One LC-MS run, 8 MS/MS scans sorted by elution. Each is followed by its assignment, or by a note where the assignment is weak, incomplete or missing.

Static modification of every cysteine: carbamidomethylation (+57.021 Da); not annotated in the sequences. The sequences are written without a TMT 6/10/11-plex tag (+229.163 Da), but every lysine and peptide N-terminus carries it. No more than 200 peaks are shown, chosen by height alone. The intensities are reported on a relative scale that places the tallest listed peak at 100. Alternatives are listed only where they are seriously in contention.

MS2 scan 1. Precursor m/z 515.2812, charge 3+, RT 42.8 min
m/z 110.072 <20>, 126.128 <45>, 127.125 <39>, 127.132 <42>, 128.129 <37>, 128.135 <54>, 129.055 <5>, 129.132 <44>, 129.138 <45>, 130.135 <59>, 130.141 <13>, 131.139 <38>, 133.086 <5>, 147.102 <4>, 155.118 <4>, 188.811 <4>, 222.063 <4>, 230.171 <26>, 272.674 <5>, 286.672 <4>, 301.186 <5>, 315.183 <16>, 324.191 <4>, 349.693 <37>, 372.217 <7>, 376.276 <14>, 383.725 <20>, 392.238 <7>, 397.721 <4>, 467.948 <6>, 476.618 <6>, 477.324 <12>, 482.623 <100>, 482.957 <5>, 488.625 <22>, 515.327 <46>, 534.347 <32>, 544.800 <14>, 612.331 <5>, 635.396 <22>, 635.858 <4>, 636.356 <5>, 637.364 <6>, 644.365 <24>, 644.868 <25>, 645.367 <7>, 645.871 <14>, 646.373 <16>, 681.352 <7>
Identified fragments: 126.128 = reporter ion; 127.125 = reporter ion; 127.132 = reporter ion; 128.129 = reporter ion; 128.135 = reporter ion; 129.132 = reporter ion; 129.138 = reporter ion; 130.135 = reporter ion; 130.141 = reporter ion; 131.139 = reporter ion; 230.171 = cleaved tag; 286.672 = b3²⁺; 315.183 = b4²⁺; 349.693 = b5-H3PO4²⁺; 376.276 = y1; 477.324 = y2; 482.623 = precursor-H3PO4³⁺; 482.957 = precursor-H3PO4³⁺+i; 534.347 = y3; 612.331 = b4-NH3; 635.396 = y4
Suggested sequence: GREGS[Phospho]LTGTK (0.99)
Taxon: Mus musculus
Residues whose order the peaks leave open: G1-E3, S5-L6

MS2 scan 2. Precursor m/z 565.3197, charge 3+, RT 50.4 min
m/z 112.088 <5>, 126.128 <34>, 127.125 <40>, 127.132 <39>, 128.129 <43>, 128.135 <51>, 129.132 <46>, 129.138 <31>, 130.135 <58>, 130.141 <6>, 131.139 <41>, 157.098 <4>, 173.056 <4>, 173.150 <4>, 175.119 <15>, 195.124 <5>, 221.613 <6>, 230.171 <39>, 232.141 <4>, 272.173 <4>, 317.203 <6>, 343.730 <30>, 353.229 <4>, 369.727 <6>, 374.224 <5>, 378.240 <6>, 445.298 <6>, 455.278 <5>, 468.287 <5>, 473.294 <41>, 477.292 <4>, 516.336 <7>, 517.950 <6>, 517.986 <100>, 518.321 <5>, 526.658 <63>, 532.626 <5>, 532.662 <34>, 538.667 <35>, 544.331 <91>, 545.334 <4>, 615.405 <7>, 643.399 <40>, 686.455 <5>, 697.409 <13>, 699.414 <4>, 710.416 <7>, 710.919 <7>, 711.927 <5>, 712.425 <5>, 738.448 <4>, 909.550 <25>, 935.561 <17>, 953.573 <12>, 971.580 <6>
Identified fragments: 112.088 = immonium R-NH3; 126.128 = reporter ion; 127.125 = reporter ion; 127.132 = reporter ion; 128.129 = reporter ion; 128.135 = reporter ion; 129.132 = reporter ion; 129.138 = reporter ion; 130.135 = reporter ion; 130.141 = reporter ion; 131.139 = reporter ion; 157.098 = GV internal; 175.119 = y1; 230.171 = cleaved tag; 232.141 = y2; 317.203 = b1; 343.730 = y4²⁺; 374.224 = b2; 378.240 = y5-H3PO4²⁺; 445.298 = a3; 455.278 = b3-H2O; 473.294 = b3; 477.292 = y7-H3PO4²⁺; 516.336 = a4; 532.662 = precursor-H3PO4³⁺; 544.331 = b4; 545.334 = b4+i; 615.405 = a5; 643.399 = b5; 686.455 = y4; 953.573 = y7-H3PO4
Suggested sequence: SGVAVPTS[Phospho]PKGR (0.95)
Taxon: Mus musculus
Residues whose order the peaks leave open: P6-S8, P9-K10

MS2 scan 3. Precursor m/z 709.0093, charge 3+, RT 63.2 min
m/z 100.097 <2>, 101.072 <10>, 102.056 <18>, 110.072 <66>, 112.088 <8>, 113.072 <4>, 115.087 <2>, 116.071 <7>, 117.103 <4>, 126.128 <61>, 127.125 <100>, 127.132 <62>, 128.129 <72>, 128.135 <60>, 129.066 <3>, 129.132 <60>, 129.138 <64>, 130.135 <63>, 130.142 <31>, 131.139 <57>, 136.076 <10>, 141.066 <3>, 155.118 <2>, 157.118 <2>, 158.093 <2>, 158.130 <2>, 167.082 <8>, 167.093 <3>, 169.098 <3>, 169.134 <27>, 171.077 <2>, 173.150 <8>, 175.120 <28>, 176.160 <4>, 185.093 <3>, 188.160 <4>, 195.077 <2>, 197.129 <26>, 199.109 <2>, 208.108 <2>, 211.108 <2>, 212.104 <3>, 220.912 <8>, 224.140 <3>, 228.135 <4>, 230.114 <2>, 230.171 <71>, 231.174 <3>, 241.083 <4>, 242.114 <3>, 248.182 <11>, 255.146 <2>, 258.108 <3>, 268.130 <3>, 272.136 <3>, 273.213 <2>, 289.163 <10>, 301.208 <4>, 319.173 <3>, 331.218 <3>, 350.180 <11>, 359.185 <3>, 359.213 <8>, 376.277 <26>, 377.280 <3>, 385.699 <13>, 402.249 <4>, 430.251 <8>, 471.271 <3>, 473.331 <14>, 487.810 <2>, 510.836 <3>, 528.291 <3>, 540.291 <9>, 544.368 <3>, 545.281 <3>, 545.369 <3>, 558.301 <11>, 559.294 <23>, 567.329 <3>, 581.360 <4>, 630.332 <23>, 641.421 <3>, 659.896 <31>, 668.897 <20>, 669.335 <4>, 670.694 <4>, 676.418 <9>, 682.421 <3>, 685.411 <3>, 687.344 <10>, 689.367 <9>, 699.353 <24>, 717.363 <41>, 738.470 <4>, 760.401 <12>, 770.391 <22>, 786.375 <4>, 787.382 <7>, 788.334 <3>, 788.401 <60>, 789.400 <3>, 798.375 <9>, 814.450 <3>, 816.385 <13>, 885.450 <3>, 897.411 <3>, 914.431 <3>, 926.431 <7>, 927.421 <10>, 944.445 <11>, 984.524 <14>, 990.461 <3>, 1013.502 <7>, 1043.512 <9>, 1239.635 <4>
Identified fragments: 101.072 = immonium Q; 102.056 = immonium E; 112.088 = immonium R-NH3; 126.128 = reporter ion; 127.125 = reporter ion; 127.132 = reporter ion; 128.129 = reporter ion; 128.135 = reporter ion; 129.132 = reporter ion; 129.138 = reporter ion; 130.135 = reporter ion; 130.142 = reporter ion; 131.139 = reporter ion; 158.093 = y1-NH3; 175.120 = y1; 212.104 = ASA-H2O internal; 230.114 = ASA internal; 230.171 = cleaved tag; 231.174 = cleaved tag+i; 272.136 = y2-NH3; 289.163 = y2; 331.218 = a1; 359.213 = b1; 402.249 = y3; 430.251 = b2; 471.271 = y4-H3PO4; 558.301 = y5-H3PO4; 559.294 = b3; 630.332 = b4; 687.344 = y6-H3PO4; 689.367 = a5; 699.353 = b5-H2O; 717.363 = b5; 760.401 = a6; 770.391 = b6-H2O; 788.401 = b6; 789.400 = b6+i; 816.385 = y7-H3PO4; 885.450 = b7; 944.445 = y8-H3PO4; 984.524 = b8; 1043.512 = y9-H3PO4; 1239.635 = y11-H3PO4
Suggested sequence: EAEASAPVVQEESS[Phospho]INR (0.75) / EAEASAPVVQEES[Phospho]SINR (0.20)
Taxon: Mus musculus

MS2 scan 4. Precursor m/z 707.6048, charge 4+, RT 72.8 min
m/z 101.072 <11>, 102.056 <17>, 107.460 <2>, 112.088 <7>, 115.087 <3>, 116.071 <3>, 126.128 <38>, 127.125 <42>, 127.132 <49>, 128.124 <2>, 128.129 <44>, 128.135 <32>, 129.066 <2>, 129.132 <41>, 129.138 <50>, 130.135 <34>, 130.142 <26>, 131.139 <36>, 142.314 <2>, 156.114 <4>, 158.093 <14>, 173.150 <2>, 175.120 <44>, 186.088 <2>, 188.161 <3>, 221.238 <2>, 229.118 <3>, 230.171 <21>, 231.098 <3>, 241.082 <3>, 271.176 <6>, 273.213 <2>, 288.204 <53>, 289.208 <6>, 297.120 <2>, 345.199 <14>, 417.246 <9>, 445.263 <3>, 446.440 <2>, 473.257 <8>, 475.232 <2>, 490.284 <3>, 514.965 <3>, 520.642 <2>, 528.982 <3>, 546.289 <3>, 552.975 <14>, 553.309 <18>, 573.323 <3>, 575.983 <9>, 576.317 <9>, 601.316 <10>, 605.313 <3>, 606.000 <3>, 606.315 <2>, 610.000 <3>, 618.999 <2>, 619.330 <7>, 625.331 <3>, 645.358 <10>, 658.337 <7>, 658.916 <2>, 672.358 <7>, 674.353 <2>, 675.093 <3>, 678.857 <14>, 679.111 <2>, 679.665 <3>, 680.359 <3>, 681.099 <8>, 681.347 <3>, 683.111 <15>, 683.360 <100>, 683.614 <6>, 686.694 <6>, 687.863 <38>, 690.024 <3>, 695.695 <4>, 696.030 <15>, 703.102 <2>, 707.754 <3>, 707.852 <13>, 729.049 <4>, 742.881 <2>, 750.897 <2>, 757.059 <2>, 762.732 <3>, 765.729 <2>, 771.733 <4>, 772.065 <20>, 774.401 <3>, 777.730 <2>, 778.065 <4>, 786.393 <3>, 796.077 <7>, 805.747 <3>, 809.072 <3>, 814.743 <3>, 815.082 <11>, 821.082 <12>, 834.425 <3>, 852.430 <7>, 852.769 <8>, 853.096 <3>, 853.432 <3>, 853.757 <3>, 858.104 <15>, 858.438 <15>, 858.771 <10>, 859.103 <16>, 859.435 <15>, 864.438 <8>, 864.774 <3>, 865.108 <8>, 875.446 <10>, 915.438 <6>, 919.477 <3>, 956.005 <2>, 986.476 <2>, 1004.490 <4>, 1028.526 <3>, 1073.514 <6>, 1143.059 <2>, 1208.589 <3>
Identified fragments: 101.072 = immonium Q; 102.056 = immonium E; 112.088 = immonium R-NH3; 126.128 = reporter ion; 127.125 = reporter ion; 127.132 = reporter ion; 128.124 = reporter ion; 128.129 = reporter ion; 128.135 = reporter ion; 129.132 = reporter ion; 129.138 = reporter ion; 130.135 = reporter ion; 130.142 = reporter ion; 131.139 = reporter ion; 158.093 = y1-NH3; 175.120 = y1; 230.171 = cleaved tag; 271.176 = y2-NH3; 288.204 = y2; 289.208 = y2+i; 345.199 = b1; 417.246 = y3; 445.263 = a2; 473.257 = b2; 546.289 = y4; 552.975 = b10³⁺; 553.309 = b10³⁺+i; 573.323 = a3; 601.316 = b3; 645.358 = y5; 658.337 = b4; 681.347 = y14³⁺; 683.111 = precursor-H3PO4⁴⁺; 703.102 = precursor-H2O⁴⁺; 774.401 = y6; 786.393 = b5; 875.446 = y7; 915.438 = b6; 986.476 = y8-H2O; 1004.490 = y8; 1028.526 = b7; 1073.514 = y9-H3PO4
Suggested sequence: DQQGQELKRDS[Phospho]ETEVEELR (0.99)
Taxon: Mus musculus
Residues whose order the peaks leave open: K8-D10

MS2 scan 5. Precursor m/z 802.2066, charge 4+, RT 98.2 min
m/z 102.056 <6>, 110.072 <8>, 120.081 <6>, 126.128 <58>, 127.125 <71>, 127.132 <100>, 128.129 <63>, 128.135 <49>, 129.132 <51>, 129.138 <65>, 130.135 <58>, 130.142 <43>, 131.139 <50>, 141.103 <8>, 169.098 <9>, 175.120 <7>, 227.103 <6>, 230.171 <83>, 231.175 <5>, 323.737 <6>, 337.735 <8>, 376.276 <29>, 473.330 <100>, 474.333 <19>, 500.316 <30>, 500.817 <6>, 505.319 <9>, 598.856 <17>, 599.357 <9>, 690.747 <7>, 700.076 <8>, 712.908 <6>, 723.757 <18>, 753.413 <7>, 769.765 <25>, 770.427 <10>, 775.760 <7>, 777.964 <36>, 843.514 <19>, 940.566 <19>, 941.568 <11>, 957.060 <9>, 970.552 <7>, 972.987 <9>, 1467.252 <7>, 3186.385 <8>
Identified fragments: 102.056 = immonium E; 126.128 = reporter ion; 127.125 = reporter ion; 127.132 = reporter ion; 128.129 = reporter ion; 128.135 = reporter ion; 129.132 = reporter ion; 129.138 = reporter ion; 130.135 = reporter ion; 130.142 = reporter ion; 131.139 = reporter ion; 141.103 = AP-CO internal; 169.098 = AP internal; 230.171 = cleaved tag; 231.175 = cleaved tag+i; 337.735 = b2²⁺; 376.276 = y1; 473.330 = y2; 474.333 = y2+i; 500.316 = b5²⁺; 500.817 = b5²⁺+i; 598.856 = b7-H3PO4²⁺; 599.357 = b7-H3PO4²⁺+i; 712.908 = b9-H3PO4²⁺; 770.427 = b10-H3PO4²⁺; 843.514 = y6; 940.566 = y7; 941.568 = y7+i
Suggested sequence: SKPLDQS[Phospho]VEDLSKAPPSSVPK (0.90)
Taxon: Mus musculus
Residues whose order the peaks leave open: S1-K2, P3-D5, Q6-A14, P16-V19

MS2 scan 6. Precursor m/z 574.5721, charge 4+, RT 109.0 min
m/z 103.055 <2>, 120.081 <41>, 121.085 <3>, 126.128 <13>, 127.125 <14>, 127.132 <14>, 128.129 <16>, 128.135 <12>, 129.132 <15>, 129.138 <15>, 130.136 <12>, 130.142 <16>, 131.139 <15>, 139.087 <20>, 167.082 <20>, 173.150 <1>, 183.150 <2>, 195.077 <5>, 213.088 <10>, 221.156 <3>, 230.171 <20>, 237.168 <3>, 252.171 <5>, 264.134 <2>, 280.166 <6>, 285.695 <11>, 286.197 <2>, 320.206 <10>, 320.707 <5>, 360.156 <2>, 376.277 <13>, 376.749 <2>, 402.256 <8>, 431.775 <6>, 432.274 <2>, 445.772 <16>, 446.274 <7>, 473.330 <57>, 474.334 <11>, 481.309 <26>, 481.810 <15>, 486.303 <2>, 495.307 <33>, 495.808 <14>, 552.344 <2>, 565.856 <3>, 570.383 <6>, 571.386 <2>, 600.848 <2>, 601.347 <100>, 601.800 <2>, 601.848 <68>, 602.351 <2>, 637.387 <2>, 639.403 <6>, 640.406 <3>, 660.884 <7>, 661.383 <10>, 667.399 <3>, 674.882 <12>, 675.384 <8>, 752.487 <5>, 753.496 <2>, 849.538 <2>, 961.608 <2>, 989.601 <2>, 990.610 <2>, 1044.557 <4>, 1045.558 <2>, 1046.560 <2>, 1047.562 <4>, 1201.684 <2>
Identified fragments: 120.081 = immonium F; 121.085 = immonium F+i; 126.128 = reporter ion; 127.125 = reporter ion; 127.132 = reporter ion; 128.129 = reporter ion; 128.135 = reporter ion; 129.132 = reporter ion; 129.138 = reporter ion; 130.136 = reporter ion; 130.142 = reporter ion; 131.139 = reporter ion; 213.088 = PD internal; 230.171 = cleaved tag; 237.168 = y2²⁺; 285.695 = y3²⁺; 286.197 = y3²⁺+i; 320.206 = y4-H3PO4²⁺; 320.707 = y4-H3PO4²⁺+i; 360.156 = PDF internal; 376.277 = y1; 376.749 = y5-H3PO4²⁺; 402.256 = b3²⁺; 445.772 = b4²⁺; 446.274 = b4²⁺+i; 473.330 = y2; 474.334 = y2+i; 486.303 = b5-H2O²⁺; 495.307 = b5²⁺; 495.808 = b5²⁺+i; 570.383 = y3; 571.386 = y3+i; 601.347 = b7²⁺; 601.848 = b7²⁺+i; 602.351 = b7²⁺+2i; 639.403 = y4-H3PO4; 640.406 = y4-H3PO4+i; 674.882 = b8²⁺; 675.384 = b8²⁺+i; 752.487 = y5-H3PO4; 753.496 = y5-H3PO4+i; 849.538 = y6-H3PO4; 961.608 = a5; 989.601 = b5; 990.610 = b5+i; 1201.684 = b7
Suggested sequence: SKESVPDFPLS[Phospho]PPK (0.99)
Taxon: Mus musculus
Residues whose order the peaks leave open: S1-E3, P6-D7, P9-S11

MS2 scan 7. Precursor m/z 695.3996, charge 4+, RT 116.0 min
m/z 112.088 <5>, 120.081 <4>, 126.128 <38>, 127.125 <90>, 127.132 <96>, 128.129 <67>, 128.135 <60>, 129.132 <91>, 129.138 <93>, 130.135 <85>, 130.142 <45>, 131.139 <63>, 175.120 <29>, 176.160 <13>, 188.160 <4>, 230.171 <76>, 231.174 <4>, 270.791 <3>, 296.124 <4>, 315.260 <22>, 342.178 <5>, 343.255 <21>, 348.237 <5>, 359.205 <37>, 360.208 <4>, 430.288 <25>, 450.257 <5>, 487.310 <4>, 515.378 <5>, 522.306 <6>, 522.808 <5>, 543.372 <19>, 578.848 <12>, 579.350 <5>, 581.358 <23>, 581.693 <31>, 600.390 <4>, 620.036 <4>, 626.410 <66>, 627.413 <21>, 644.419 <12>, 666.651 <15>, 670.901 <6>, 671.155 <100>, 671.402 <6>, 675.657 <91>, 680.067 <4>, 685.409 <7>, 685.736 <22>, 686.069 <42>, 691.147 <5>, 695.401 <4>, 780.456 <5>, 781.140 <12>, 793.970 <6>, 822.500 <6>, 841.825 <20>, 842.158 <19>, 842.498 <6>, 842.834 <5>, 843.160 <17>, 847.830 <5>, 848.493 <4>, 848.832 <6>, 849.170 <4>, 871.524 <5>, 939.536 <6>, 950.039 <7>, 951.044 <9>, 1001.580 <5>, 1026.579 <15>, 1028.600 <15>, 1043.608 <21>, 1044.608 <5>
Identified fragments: 112.088 = immonium R-NH3; 126.128 = reporter ion; 127.125 = reporter ion; 127.132 = reporter ion; 128.129 = reporter ion; 128.135 = reporter ion; 129.132 = reporter ion; 129.138 = reporter ion; 130.135 = reporter ion; 130.142 = reporter ion; 131.139 = reporter ion; 175.120 = y1; 230.171 = cleaved tag; 231.174 = cleaved tag+i; 315.260 = a1; 342.178 = y3-NH3; 343.255 = b1; 359.205 = y3; 360.208 = y3+i; 430.288 = b2; 515.378 = a3; 522.306 = y7²⁺; 522.808 = y7²⁺+i; 543.372 = b3; 578.848 = y8²⁺; 579.350 = y8²⁺+i; 581.358 = y11³⁺; 581.693 = y11³⁺+i; 600.390 = KEL internal; 626.410 = b4-H2O; 627.413 = b4-H2O+i; 644.419 = b4; 670.901 = precursor-H3PO4⁴⁺; 685.409 = PTKE internal; 691.147 = precursor-NH3⁴⁺; 695.401 = precursor⁴⁺; 939.536 = b7-H3PO4; 1026.579 = y7-NH3; 1043.608 = y7; 1044.608 = y7+i
Suggested sequence: LSLTPT[Phospho]DVKELPTKEPSR (0.70) / LSLT[Phospho]PTDVKELPTKEPSR (0.25)
Taxon: Mus musculus

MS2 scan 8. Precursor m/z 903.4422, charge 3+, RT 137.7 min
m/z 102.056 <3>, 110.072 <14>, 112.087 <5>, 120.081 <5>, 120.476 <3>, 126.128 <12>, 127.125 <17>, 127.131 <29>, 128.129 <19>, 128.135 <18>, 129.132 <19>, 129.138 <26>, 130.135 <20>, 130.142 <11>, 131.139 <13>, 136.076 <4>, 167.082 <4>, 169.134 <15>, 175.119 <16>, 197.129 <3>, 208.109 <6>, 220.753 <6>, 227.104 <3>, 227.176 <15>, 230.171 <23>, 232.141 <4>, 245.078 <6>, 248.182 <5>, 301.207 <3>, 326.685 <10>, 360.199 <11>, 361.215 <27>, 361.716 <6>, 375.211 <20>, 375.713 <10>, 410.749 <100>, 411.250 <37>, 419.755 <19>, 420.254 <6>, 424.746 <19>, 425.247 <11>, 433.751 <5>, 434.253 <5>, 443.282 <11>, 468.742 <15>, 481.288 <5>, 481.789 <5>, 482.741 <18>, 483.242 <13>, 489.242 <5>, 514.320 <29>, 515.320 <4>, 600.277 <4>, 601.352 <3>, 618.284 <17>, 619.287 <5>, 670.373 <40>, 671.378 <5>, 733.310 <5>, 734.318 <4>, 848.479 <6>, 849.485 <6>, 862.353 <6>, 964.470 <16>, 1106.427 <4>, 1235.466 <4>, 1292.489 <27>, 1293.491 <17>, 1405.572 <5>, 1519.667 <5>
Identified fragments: 102.056 = immonium E; 112.087 = immonium R-NH3; 126.128 = reporter ion; 127.125 = reporter ion; 127.131 = reporter ion; 128.129 = reporter ion; 128.135 = reporter ion; 129.132 = reporter ion; 129.138 = reporter ion; 130.135 = reporter ion; 130.142 = reporter ion; 131.139 = reporter ion; 175.119 = y1; 230.171 = cleaved tag; 232.141 = y2; 301.207 = b1; 360.199 = y4; 443.282 = b3; 489.242 = y5; 514.320 = b4; 515.320 = b4+i; 600.277 = y6-H2O; 601.352 = b5; 618.284 = y6; 619.287 = y6+i; 670.373 = b6-H3PO4; 671.378 = b6-H3PO4+i; 733.310 = y7; 734.318 = y7+i; 862.353 = y8; 964.470 = b8; 1106.427 = y10; 1235.466 = y11; 1292.489 = y12; 1293.491 = y12+i; 1405.572 = y13
Suggested sequence: AAAASS[Phospho]PVLLLLGEEDEDEEGAGR (0.98)
Taxon: Mus musculus
Residues whose order the peaks leave open: S6-V8, E15-D16, G21-A22

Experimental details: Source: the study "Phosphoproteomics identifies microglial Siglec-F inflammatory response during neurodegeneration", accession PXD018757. Source species: Mus musculus. Experimental condition: method: TMT labelled, phosphopeptide enrichment, LC-MS/MS. Protease for the digest: trypsin. Method used for fragmentation: HCD.